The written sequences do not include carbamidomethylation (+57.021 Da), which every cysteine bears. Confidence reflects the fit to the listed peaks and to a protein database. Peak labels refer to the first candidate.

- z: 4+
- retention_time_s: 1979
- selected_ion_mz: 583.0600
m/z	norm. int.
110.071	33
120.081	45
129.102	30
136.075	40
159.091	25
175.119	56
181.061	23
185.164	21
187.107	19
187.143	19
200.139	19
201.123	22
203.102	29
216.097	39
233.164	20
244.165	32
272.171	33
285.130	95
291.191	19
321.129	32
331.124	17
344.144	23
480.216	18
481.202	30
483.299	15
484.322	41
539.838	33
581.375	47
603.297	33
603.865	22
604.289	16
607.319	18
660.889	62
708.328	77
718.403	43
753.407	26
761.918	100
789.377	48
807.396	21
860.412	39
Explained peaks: 175.12 -> y1 | 484.32 -> y4 | 581.38 -> y5 | 291.19 -> y5++ | 483.30 -> y8++ | 539.84 -> y9++ | 603.87 -> y10++ | 660.89 -> y11++ | 718.40 -> y12++ | 761.92 -> y13++ | 480.22 -> b4 | 708.33 -> b6 | 807.40 -> b7 | 753.41 -> y13-NH3++ | 200.14 -> a2 | 187.11 -> internal VS | 344.14 -> internal DLD | 481.20 -> internal HDLD | 110.07 -> Imm-H
Candidates, best first:
1. NLHDLDVSDNQLERVPPVIR (confidence 0.99)
Elemental formula: C100H165N31O33
Calculated mass: 2328.2186 Da
Error: -3.3 ppm
Matched intensity: 51%
Backbone bonds with an ion: 11 of 19
Observed mass: 2328.211 Da
Order taken from the database: N1-D4, L5-D6, E13-V15, P17-I19

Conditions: Sample origin: Homo sapiens. Recorded for this sample: material: urine; clinical group: healthy; extract: protein fraction (ultrafiltration retentate, digested); fraction: fraction 6; method: LC-MS/MS, Q Exactive. Fragmentation technique: HCD.